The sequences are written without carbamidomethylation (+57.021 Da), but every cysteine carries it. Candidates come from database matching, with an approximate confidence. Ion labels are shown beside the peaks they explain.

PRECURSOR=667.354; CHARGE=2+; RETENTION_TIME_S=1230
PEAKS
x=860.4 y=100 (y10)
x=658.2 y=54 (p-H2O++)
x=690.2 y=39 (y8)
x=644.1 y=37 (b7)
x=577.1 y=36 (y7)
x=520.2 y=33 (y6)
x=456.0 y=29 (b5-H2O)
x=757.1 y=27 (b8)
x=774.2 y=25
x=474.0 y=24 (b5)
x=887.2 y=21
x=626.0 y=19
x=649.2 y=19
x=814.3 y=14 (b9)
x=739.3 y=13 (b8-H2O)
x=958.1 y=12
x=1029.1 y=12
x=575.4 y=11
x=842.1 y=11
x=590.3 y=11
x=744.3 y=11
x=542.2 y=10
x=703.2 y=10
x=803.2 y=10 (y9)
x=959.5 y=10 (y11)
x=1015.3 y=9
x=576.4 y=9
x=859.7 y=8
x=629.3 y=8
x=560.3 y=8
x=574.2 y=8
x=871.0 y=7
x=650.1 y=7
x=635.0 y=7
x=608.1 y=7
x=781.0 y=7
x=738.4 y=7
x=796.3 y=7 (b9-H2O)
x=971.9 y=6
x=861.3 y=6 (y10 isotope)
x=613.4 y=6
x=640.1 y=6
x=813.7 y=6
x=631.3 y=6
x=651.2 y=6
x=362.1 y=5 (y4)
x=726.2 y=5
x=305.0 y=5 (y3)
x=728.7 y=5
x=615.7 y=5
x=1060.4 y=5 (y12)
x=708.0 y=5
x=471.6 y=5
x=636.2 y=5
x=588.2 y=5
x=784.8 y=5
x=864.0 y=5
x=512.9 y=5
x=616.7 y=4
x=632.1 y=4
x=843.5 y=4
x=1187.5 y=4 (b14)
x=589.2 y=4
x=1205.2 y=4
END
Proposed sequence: SGETVGIIGGTGSAK
Probability: 99%
Calculated mass: 1332.6885 Da
Intensity explained: 55%
Cleavages seen: 10 of 14
Protein's organism: Trichococcus patagoniensis
Measured neutral mass: 1332.693 Da

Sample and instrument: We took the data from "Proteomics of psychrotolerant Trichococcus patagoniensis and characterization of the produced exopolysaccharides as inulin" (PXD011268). Sample source (organism): Trichococcus patagoniensis. The sample: strain: DSM 18806T; material: cells; treatment: growth at 0 °C; extract: French press lysate, in-gel tryptic digest; fraction: gel slice b. Proteins were cut into peptides with trypsin. Peptides were fragmented with CID and the spectra were recorded on LTQ Orbitrap. Low-resolution MS/MS; allow 0.5 m/z on fragment masses.